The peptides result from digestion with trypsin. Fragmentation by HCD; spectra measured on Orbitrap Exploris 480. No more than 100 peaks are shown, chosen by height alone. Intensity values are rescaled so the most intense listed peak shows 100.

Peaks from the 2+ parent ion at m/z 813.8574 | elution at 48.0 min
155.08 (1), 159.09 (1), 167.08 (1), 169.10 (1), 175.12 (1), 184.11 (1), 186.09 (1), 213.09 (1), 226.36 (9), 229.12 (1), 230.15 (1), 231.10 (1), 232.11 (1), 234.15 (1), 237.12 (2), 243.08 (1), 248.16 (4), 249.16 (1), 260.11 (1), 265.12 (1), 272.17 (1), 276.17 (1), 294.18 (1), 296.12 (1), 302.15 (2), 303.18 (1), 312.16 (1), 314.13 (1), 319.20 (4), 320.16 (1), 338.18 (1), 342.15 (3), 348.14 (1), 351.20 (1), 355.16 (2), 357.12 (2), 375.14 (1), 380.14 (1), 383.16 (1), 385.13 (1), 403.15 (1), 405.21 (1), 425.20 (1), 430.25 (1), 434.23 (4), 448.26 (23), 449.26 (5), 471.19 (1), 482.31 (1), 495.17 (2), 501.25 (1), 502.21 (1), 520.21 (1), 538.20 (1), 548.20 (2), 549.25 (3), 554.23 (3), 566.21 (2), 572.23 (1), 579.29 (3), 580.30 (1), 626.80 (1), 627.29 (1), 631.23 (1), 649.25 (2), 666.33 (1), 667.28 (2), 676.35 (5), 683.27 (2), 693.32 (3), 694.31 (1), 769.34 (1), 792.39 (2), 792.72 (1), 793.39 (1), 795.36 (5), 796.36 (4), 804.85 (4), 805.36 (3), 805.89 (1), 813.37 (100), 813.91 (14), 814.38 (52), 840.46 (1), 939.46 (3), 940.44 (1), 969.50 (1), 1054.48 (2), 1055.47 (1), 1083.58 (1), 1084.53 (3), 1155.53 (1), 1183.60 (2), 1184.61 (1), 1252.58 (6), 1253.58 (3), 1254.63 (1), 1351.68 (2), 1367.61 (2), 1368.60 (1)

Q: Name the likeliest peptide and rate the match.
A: QMDPTDFVNSSETR - firm, 99%

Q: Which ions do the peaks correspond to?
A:
* 175.12 = y1
* 232.11 = a2
* 243.08 = b2-NH3
* 260.11 = b2
* 276.17 = y2
* 357.12 = b3-H2O
* 375.14 = b3
* 405.21 = y3
* 626.80 = y11++
* 693.32 = y6
* 792.39 = y7
* 793.39 = y7 isotope
* 804.85 = parent-H2O++
* 805.36 = parent-H2O++ isotope
* 939.46 = y8
* 1054.48 = y9
* 1155.53 = y10
* 1252.58 = y11
* 1253.58 = y11 isotope
* 1367.61 = y12

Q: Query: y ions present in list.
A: y1, y2, y3, y6, y7, y8, y9, y10, y11 and y12.